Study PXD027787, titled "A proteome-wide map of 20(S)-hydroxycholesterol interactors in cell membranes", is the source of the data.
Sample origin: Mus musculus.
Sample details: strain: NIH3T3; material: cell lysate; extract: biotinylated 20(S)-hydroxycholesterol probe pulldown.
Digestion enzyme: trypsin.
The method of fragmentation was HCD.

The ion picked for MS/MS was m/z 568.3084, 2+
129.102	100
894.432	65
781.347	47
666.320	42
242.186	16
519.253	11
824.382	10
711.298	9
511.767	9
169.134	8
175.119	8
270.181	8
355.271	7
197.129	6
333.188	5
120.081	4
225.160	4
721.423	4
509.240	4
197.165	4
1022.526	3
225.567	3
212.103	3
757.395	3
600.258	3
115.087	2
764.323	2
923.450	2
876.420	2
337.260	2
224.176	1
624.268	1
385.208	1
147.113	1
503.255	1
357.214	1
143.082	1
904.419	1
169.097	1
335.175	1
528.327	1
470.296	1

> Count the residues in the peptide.
The peptide is 10 residues long.

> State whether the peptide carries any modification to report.
Modifications to report: none.

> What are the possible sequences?
- LKIDFGESAR | near certain, 99%

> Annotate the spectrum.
{"894.432": "y8", "781.347": "y7", "666.320": "y6", "242.186": "b2", "519.253": "y5", "511.767": "y9(2+)", "175.119": "y1", "355.271": "b3", "333.188": "y3", "120.081": "imm(F)", "225.160": "b2-NH3", "1022.526": "y9", "764.323": "y7-NH3", "876.420": "y8-H2O", "337.260": "b3-H2O", "224.176": "b2-H2O", "503.255": "y9-NH3(2+)", "357.214": "internal KID", "470.296": "b4"}